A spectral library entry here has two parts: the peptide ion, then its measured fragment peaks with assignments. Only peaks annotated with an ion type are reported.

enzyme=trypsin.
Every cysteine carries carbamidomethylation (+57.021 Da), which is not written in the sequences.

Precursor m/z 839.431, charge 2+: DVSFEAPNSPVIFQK
422.246 17 y3
560.233 11 b5-18
578.245 28 b5
649.276 26 b6
731.442 37 y6
818.473 5 y7
830.920 5 precursor-17^2+
932.533 9 y8
1029.569 100 y9
1100.603 67 y10
1229.653 15 y11
1230.656 18 y11 13C
1463.743 4 y13
Certainty: 0.99